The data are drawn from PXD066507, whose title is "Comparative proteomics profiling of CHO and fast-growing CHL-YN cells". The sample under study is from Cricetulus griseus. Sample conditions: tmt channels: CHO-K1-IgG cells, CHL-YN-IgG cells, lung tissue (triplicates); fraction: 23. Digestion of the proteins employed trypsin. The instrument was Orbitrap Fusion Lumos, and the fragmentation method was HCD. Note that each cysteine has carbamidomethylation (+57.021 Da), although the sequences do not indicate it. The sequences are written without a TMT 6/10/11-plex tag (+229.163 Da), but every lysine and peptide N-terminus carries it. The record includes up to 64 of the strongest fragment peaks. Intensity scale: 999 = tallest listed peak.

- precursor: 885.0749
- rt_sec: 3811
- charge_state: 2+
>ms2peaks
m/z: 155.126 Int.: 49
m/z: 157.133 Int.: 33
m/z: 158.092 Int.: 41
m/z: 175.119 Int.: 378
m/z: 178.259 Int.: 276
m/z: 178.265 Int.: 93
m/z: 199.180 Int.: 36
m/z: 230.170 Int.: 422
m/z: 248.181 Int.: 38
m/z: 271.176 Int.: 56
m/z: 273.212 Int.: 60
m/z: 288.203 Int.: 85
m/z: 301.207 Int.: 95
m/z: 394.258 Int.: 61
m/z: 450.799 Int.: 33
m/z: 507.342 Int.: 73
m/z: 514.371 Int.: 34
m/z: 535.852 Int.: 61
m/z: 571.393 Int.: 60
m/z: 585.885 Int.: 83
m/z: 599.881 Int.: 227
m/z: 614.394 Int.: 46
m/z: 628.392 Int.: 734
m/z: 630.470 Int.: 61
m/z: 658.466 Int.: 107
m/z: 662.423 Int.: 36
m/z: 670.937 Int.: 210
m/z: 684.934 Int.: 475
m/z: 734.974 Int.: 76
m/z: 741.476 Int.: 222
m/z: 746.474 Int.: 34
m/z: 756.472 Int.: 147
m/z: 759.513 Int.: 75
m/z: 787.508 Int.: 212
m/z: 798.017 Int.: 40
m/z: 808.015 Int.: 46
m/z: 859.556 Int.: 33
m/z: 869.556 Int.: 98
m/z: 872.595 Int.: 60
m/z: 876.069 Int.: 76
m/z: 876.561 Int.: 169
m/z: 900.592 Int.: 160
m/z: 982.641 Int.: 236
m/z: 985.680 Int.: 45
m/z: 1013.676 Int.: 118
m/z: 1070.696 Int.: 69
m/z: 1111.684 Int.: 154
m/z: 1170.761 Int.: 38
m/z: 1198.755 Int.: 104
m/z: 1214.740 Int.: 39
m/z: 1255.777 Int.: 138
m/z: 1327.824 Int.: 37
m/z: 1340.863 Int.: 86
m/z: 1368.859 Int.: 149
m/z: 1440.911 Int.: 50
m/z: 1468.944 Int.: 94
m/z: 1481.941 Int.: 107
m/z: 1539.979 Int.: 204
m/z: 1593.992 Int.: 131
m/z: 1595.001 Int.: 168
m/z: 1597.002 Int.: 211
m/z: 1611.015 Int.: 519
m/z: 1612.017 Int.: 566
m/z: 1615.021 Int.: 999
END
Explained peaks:
y(1)	175.119
y(2)	288.203
y(4)	514.371
y(5)	571.393
y(7)	756.472
y(8)	869.556
y(9)	982.641
y(10)	1111.684
y(11)	1468.944
y(11)^2+	734.974
b(1)	301.207
b(2)	658.466
b(3)	787.508
b(4)	900.592
b(5)	1013.676
b(6)	1070.696
b(6)^2+	535.852
b(7)	1198.755
b(7)^2+	599.881
b(8)	1255.777
b(8)^2+	628.392
b(9)	1368.859
b(9)^2+	684.934
b(10)	1481.941
b(10)^2+	741.476
b(11)^2+	798.017
y(1)-NH3	158.092
y(2)-NH3	271.176
a(1)	273.212
a(2)	630.470
a(3)	759.513
a(4)	872.595
a(5)	985.680
a(7)	1170.761
a(9)	1340.863
precursor-H2O^2+	876.069
precursor-NH3^2+	876.561
cleaved tag	230.170
Candidates:
1. AKELLGQGLLLR (0.99)
Mods: only the fixed ones; Precursor error: +0.7 ppm; Matched intensity: 58%; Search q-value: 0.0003; Neutral mass: 1768.135 Da; Residues the ladder does not order: none